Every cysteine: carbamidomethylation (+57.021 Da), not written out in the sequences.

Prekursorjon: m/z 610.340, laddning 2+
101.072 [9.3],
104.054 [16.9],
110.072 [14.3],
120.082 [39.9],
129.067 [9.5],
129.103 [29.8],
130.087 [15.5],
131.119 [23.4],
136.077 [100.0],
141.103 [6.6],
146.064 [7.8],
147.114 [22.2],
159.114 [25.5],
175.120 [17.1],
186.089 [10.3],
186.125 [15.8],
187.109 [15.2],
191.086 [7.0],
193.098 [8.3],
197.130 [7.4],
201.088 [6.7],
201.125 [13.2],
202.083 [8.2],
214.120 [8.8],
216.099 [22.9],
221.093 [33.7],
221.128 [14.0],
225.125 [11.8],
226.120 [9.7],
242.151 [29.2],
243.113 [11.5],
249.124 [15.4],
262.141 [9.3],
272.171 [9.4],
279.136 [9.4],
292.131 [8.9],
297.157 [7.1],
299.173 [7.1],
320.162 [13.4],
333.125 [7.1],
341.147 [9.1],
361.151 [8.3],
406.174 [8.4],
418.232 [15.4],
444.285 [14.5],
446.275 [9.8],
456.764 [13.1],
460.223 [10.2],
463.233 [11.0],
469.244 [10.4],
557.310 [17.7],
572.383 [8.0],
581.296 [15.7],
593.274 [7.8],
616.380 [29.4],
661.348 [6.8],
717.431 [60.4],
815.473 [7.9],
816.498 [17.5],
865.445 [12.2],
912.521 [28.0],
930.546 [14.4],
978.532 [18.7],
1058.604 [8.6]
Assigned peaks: 101.072 (Q immonium), 129.103 (y1-H2O), 130.087 (y1-NH3), 136.077 (Y immonium), 147.114 (y1), 225.125 (b2-NH3), 242.151 (b2), 262.141 (y2), 299.173 (internal LAN), 320.162 (internal VYG), 418.232 (y4), 581.296 (y5), 865.445 (y8), 978.532 (y9)
ID: IQLANVYGVDK (confidence 99%)
Modified residues: none
Chemical formula: C55H90N14O17
Matched intensity: 30%
Backbone bonds with an ion: 6 of 10
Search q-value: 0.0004
From protein: DNA-directed RNA polymerase (RPO41, A0A1D8PCA4)
Further peaks fit a co-eluting peptide: YGANVTGITLGR [z=2] - 175.120 (y1), 221.093 (b2), 292.131 (b3), 406.174 (b4), 446.275 (y4), 616.380 (y6), 717.431 (y7), 816.498 (y8), 930.546 (y9), 1058.604 (y11)

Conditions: Sample source (organism): Candida albicans. Sample conditions: material: isolated mitochondria; extract: FASP trypsin digest. Digestion: trypsin. Measured on LTQ Orbitrap Elite (HCD).